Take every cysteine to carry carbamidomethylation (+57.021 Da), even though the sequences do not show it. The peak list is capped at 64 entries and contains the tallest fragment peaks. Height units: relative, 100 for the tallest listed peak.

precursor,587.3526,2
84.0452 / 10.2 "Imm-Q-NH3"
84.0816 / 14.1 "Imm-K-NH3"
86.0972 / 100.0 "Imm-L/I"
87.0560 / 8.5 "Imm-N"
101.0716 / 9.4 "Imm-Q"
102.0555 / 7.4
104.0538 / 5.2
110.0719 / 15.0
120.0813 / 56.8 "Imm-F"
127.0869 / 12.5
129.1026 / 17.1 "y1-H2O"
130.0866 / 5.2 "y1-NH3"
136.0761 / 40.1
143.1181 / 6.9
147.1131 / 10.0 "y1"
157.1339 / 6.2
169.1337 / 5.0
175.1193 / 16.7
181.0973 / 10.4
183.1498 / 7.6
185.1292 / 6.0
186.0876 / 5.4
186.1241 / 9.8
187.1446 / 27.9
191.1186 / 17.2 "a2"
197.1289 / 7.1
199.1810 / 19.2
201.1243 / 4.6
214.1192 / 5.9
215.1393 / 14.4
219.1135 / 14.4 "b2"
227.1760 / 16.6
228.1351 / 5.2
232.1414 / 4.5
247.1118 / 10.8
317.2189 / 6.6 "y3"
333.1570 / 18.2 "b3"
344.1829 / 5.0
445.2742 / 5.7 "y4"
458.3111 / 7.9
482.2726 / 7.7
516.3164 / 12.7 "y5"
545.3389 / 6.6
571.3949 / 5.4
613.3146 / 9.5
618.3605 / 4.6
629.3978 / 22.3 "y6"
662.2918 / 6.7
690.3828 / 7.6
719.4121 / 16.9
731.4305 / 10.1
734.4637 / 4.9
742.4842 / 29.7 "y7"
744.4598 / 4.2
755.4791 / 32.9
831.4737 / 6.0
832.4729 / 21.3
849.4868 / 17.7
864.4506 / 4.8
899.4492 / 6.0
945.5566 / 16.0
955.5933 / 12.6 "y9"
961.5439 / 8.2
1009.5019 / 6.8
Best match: FANVLLAQGIK, confident
Theoretical neutral mass: 1172.6917 Da
Matched intensity: 43%
Bonds covered: 8 of 10
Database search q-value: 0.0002

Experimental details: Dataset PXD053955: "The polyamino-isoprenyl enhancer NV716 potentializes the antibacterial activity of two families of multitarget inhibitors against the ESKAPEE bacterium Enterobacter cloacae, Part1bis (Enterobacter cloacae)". The sample derives from Enterobacter cloacae. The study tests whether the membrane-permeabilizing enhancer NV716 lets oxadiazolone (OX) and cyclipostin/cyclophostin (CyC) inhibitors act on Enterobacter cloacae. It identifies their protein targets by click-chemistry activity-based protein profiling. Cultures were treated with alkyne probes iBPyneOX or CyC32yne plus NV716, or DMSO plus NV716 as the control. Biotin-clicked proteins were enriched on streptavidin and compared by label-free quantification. The sample: strain: ATCC 23355; material: cell lysate; extract: streptavidin enrichment of click-labelled proteins. Digestion was done with trypsin. Source instrument: Q Exactive Plus. The software merged each recognised isotope cluster into one peak at charge 1.